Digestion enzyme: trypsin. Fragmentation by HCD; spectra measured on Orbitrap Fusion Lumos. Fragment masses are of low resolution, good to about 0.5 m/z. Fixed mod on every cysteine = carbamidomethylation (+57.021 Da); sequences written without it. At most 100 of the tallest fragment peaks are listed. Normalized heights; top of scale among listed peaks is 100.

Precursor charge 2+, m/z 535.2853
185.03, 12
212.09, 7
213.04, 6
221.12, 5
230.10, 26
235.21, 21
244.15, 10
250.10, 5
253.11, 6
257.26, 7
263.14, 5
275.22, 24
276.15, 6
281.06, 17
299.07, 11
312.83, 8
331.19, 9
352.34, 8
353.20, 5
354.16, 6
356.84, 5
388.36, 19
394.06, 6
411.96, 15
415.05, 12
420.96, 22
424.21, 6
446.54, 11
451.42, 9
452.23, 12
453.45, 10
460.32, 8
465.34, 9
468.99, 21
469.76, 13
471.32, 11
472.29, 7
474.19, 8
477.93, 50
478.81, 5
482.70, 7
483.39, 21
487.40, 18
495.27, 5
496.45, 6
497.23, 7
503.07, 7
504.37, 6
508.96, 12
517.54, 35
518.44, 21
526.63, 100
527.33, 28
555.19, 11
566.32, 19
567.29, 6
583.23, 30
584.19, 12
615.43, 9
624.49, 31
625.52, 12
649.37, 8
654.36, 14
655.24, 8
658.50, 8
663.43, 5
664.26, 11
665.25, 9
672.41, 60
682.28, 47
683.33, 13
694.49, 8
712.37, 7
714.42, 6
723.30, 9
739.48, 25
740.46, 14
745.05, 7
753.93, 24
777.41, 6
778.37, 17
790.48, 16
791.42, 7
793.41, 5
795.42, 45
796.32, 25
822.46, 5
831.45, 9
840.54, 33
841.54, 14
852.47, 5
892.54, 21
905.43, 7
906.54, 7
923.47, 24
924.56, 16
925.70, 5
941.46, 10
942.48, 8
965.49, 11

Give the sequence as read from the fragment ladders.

Precursor neutral mass is 1068.556 Da (m/z 535.2853, charge state 2+).

y ions, from the C-terminus, starting at water plus a proton (19.018):
y2 275.22: +256.20 = tentatively K/Q + K/Q
y3 388.36: +113.14 = L/I
y4 487.40: +99.04 = V
y5 624.49: +137.09 = H
y6 739.48: +114.99 = D
y7 840.54: +101.06 = T
Subtract the last y ion from the whole peptide (MH+): 229.02 = possibly D + N, or K/Q + T

b fragments, read from the N-terminus, starting with one proton (1.007):
b2 230.10: +229.09 = possibly D + N, or K/Q + T
b3 331.19: +101.09 = T
b5 583.23: +252.04 = possibly D + H
b6 682.28: +99.05 = V
b7 795.42: +113.14 = L/I
b8 923.47: +128.05 = K/Q
Spacing between the final b ion and MH+ minus water: 128.08 = K/Q

These singly charged ions give only part of the sequence: [229.09 Da]TDHVL(K/Q)(K/Q). L stands for leucine or isoleucine, which have the same mass.

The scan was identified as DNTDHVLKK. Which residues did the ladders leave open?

Gap 229.09 -> DN (229.070)
Its calculated mass is 1068.556 Da, and the precursor gives 1068.556.

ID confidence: 99%
Peaks accounted for: 212.09 b2-18, 230.10 b2, 257.26 y2-18, 275.22 y2, 312.83 y5^2, 331.19 b3, 388.36 y3, 420.96 y7^2, 477.93 y8^2, 487.40 y4, 526.63 precursor-18^2, 583.23 b5, 584.19 b5 13C, 624.49 y5, 625.52 y5 13C, 664.26 b6-18, 682.28 b6, 683.33 b6 13C, 739.48 y6, 740.46 y6 13C, 777.41 b7-18, 778.37 b7-17, 795.42 b7, 796.32 b7 13C, 822.46 y7-18, 840.54 y7, 841.54 y7 13C, 905.43 b8-18, 906.54 b8-17, 923.47 b8, 924.56 b8 13C